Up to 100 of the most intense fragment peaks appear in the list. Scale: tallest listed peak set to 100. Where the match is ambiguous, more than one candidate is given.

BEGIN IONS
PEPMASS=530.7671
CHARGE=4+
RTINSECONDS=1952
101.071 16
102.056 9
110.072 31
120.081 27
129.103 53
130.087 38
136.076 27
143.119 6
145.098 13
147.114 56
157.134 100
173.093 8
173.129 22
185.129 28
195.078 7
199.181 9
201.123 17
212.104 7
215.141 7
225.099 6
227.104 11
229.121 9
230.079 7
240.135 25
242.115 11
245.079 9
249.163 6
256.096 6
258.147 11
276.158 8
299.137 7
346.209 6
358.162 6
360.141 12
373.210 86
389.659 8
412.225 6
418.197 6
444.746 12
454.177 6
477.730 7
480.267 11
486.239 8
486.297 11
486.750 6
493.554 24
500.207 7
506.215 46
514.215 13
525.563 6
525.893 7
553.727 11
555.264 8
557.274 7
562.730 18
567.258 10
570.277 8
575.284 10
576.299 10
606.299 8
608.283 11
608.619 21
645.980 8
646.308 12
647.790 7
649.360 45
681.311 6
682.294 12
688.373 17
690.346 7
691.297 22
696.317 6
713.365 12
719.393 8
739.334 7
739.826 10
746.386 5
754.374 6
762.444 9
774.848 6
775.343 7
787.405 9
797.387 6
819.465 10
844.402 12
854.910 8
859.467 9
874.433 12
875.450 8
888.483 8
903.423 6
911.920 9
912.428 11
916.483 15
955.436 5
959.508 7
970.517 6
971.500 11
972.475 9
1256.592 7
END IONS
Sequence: ALLNN[+0.9840]SHLFHQMHTEAQK
Probability correct: 65%
Next best: ALLN[+0.9840]NSHLFHQMHTEAQK (30%)
Localization is not certain.
Protein match: Dihydrolipoyl dehydrogenase, mitochondrial (LPD1, P09624); Protein's organism: Saccharomyces cerevisiae
What each peak is (first sequence): 101.071 is imm(Q), 102.056 is imm(E), 110.072 is imm(H), 120.081 is imm(F), 129.103 is y1-H2O, 130.087 is y1-NH3, 147.114 is y1, 157.134 is a2, 185.129 is b2, 229.121 is y4-H2O²⁺, 258.147 is y2-NH3, 346.209 is y3, 477.730 is y8-H2O²⁺, 555.264 is y9²⁺, 570.277 is y14³⁺, 576.299 is y5, 608.283 is y15³⁺, 608.619 is y15³⁺ isotope, 645.980 is y16³⁺, 713.365 is y6, 797.387 is y13²⁺, 844.402 is y7, 854.910 is y14²⁺, 903.423 is y15-NH3²⁺, 911.920 is y15²⁺, 912.428 is y15²⁺ isotope, 955.436 is y8-NH3, 972.475 is y8, 1256.592 is y10

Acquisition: Origin (species): Saccharomyces cerevisiae. Recorded for this sample: material: mitochondria; genotype: fmp40 deletion; method: Orbitrap Exploris 480, DDA positive mode. Enzyme used for proteolysis: trypsin. Dissociation method: HCD.